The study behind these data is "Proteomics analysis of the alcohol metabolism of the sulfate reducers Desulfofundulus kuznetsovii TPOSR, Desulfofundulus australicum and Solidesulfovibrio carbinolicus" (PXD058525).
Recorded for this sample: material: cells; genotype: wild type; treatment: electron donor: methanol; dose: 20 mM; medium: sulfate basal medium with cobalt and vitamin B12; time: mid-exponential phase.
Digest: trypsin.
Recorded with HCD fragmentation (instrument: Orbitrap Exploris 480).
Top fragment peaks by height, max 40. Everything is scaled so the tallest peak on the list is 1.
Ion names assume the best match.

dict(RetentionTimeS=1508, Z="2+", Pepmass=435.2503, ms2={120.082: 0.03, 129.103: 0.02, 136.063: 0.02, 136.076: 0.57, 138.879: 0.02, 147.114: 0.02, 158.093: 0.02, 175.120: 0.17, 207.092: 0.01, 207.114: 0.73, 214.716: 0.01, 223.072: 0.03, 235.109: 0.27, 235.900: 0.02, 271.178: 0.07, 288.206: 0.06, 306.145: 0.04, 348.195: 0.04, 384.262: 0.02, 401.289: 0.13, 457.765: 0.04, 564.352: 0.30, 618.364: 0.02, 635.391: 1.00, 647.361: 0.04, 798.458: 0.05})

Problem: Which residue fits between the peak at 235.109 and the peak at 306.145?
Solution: Difference 71.036, in line with alanine (A) (residue mass 71.037).

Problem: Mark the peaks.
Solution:
  175.120 y1
  288.206 y2
  401.289 y3
  564.352 y4
  635.391 y5
  798.458 y6
  235.109 b2
  306.145 b3
  158.093 y1-NH3
  271.178 y2-NH3
  384.262 y3-NH3
  618.364 y5-NH3
  207.114 a2
  348.195 int(AYI)
  136.076 Imm-Y

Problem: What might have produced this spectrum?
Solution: {"AYAYILR": "99%"}

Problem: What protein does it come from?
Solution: glycine dehydrogenase (aminomethyl-transferring) (C3Y92_06230, A0A4P6HNV1, Solidesulfovibrio carbinolicus), residues 333 to 339.

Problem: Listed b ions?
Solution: b2 and b3.